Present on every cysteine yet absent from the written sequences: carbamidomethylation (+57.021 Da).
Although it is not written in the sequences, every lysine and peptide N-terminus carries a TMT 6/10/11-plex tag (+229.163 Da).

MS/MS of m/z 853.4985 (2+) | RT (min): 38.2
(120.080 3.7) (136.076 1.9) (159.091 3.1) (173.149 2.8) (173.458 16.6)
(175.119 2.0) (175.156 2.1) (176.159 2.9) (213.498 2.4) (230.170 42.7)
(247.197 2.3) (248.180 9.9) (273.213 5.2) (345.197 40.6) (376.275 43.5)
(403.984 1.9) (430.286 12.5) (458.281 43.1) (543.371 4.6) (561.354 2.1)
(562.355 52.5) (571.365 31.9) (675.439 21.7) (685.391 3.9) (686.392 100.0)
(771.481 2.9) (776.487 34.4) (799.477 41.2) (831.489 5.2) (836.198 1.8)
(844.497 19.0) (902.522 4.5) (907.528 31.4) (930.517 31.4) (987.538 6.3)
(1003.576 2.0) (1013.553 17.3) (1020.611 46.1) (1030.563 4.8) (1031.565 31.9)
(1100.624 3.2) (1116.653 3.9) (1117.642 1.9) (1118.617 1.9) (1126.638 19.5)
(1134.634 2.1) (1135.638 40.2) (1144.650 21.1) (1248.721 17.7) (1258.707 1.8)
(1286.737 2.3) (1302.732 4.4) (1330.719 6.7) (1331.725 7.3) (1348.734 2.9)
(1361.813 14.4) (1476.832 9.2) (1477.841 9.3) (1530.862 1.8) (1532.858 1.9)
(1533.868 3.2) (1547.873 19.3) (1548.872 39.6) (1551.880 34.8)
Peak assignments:
  376.28 y1
  562.36 y2
  675.44 y3
  776.49 y4
  907.53 y5
  1020.61 y6
  1135.64 y7
  1248.72 y8
  1361.81 y9
  345.20 b1
  458.28 b2
  571.37 b3
  686.39 b4
  799.48 b5
  930.52 b6
  1031.57 b7
  1144.65 b8
  1330.72 b9
  1003.58 y6-NH3
  1118.62 y7-NH3
  1013.55 b7-H2O
  1126.64 b8-H2O
  430.29 a2
  543.37 a3
  771.48 a5
  902.52 a6
  1116.65 a8
  1302.73 a9
  844.50 p-H2O++
  159.09 imm(W)
  230.17 intact tag
  1331.73 b9 iso1
Interpretation: DLIDLMTLWK
Match probability: 0.99
Other candidates: none
PTMs: only the fixed ones; Calculated monoisotopic mass: 1704.9890 Da; Precursor error: -3.8 ppm; Matched intensity: 79%; Organism: Homo sapiens; Precursor neutral mass: 1704.982 Da; Order taken from the database: none

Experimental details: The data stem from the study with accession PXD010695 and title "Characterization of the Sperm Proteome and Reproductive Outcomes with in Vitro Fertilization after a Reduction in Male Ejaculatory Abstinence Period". The sample was sourced from Homo sapiens. Experimental condition: material: sperm from semen; clinical group: normal. Digested with trypsin. The mass spectrometer used was Orbitrap Fusion, with HCD as the fragmentation method.